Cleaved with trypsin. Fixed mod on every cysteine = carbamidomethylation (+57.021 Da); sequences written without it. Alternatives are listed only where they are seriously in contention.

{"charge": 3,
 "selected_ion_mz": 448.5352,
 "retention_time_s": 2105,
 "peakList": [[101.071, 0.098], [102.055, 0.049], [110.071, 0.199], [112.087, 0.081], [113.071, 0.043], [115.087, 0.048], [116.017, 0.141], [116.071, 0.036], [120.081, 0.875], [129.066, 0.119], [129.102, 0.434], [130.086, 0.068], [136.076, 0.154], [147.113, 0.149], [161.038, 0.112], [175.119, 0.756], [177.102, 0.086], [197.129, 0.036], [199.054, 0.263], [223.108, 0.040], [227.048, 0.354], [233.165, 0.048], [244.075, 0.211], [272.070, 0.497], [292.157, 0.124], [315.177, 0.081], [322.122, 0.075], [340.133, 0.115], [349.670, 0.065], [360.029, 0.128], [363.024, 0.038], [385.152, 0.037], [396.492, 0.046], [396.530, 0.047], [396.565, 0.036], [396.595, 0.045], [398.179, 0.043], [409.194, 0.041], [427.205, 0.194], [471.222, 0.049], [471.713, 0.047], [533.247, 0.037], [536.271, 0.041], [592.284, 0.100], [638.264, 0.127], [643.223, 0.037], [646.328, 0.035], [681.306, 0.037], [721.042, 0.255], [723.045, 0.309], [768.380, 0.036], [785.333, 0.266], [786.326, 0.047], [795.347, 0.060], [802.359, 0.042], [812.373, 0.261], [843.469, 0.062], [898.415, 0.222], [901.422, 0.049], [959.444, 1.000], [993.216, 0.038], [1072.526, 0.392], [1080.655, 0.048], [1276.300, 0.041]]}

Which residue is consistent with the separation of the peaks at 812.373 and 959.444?
A gap of 147.071 fits phenylalanine (F), residue mass 147.068.

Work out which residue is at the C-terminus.
It is arginine (R).

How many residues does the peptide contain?
10 residues long.

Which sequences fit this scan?
1) CQ[Ammonia-loss]LFNDRHDR 90%

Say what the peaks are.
{"175.119": "y(1)", "427.205": "y(3)", "292.157": "y(4)²⁺", "349.670": "y(5)²⁺", "812.373": "y(6)", "959.444": "y(7)", "1072.526": "y(8)", "592.284": "y(9)²⁺", "272.070": "b(2)", "385.152": "b(3)", "409.194": "y(3)-H2O", "681.306": "y(5)-NH3", "795.347": "y(6)-NH3", "398.179": "y(6)-NH3²⁺", "471.222": "y(7)-H2O²⁺", "471.713": "y(7)-NH3²⁺", "244.075": "a(2)", "533.247": "internal-FNDR", "110.071": "H immonium", "112.087": "R-NH3 immonium", "120.081": "F immonium"}

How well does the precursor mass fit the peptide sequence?
The deviation from the calculated m/z of 448.5352 is +0.1 ppm.